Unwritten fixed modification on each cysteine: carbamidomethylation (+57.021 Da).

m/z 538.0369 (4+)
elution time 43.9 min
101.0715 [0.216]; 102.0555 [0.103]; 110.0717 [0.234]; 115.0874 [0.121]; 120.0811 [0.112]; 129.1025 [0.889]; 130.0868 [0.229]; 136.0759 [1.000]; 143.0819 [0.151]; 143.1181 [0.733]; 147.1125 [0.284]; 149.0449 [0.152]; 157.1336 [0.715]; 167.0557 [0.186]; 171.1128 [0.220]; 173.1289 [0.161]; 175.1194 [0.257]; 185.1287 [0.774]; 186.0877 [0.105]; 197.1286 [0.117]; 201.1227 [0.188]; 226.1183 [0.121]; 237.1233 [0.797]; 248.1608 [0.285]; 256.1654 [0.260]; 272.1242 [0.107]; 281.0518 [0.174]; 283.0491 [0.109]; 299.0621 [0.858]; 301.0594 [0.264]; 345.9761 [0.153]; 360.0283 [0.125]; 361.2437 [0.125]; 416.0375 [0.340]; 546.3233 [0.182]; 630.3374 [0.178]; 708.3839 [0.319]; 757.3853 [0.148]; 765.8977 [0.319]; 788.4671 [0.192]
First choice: LAAVTYN(+0.98)GVDNNKNKGQLTK
Posterior probability: 99%
Calculated mass: 2148.1175 Da; Error: +0.5 ppm; Protein's organism: Homo sapiens
Assigned peaks: Y immonium = 136.0759, y(1)-H2O = 129.1025, b(2) = 185.1287, int(AV-CO) = 143.1181, a(2) = 157.1336, y(13)^2 = 708.3839, y(14)^2 = 765.8977, y(2) = 248.1608, y(1) = 147.1125, b(3) = 256.1654, y(1)-NH3 = 130.0868, int(AV) = 171.1128, Q immonium = 101.0715, y(7) = 788.4671, int(VT) = 201.1227, y(5) = 546.3233, y(11)^2 = 630.3374, int(VT-CO) = 173.1289, int(AA) = 143.0819, y(14)-NH3^2 = 757.3853, y(3) = 361.2437, int(AA-CO) = 115.0874, int(N(+0.98)GV) = 272.1242, int(GQ) = 186.0877

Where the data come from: The sample comes from Homo sapiens. Conditions of this sample: material: peripheral blood mononuclear cells; treatment: inflammatory stimulation; extract: cytoplasmic protein fraction; method: Q Exactive, shotgun LC-MS/MS. The proteins had been digested by trypsin. Fragmentation | HCD.